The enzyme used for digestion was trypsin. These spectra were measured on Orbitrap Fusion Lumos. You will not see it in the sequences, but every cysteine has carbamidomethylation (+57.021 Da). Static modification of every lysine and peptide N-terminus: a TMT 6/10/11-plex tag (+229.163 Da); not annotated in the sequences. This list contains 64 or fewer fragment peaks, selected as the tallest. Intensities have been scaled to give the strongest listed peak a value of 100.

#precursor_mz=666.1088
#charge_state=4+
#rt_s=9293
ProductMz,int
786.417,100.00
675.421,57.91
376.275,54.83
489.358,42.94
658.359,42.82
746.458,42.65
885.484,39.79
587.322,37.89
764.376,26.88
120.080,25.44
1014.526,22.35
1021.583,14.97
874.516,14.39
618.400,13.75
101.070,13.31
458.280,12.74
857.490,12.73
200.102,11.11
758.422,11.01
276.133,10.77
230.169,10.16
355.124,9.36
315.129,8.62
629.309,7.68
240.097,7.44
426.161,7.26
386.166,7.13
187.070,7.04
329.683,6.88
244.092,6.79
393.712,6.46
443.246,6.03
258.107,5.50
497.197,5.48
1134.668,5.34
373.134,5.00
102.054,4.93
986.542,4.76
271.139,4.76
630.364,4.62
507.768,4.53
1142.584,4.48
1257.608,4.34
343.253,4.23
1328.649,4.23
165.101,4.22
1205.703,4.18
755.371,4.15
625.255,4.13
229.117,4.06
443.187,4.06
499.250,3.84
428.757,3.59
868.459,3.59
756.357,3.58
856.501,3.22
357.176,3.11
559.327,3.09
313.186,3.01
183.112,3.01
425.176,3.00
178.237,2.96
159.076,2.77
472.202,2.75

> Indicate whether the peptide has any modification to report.
No modifications to list.

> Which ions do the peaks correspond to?
101.070 = imm Q | 102.054 = imm E | 120.080 = imm F | 159.076 = int. DA-CO | 187.070 = int. DA | 200.102 = int. AQ | 229.117 = int. VE | 230.169 = tag ion | 240.097 = int. EQ-H2O | 244.092 = int. QD | 258.107 = int. EQ | 271.139 = int. AQA | 276.133 = int. FQ | 313.186 = int. QAL | 315.129 = int. QDA | 343.253 = b1 | 355.124 = int. EQD-H2O | 357.176 = int. QVE | 373.134 = int. EQD | 376.275 = y1 | 386.166 = int. DAQA | 428.757 = y6-H2O++ | 443.187 = int. QDAQ | 458.280 = b2 | 472.202 = int. VEQD | 489.358 = y2 | 559.327 = a3 | 587.322 = b3 | 618.400 = y3 | 630.364 = a4 | 658.359 = b4 | 675.421 = y4 | 746.458 = y5 | 758.422 = a5 | 786.417 = b5 | 856.501 = y6-H2O | 857.490 = y6-NH3 | 868.459 = b6-NH3 | 874.516 = y6 | 885.484 = b6 | 1014.526 = b7 | 1021.583 = y7 | 1134.668 = y8 | 1142.584 = b8 | 1205.703 = y9 | 1257.608 = b9 | 1328.649 = b10

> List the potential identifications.
IDEAQVEQDAQALFQAGELK
Chance of being right: 99%

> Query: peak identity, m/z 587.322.
Peak at m/z 587.322, assigned b3: the first 3 residues (IDE), charge 1+.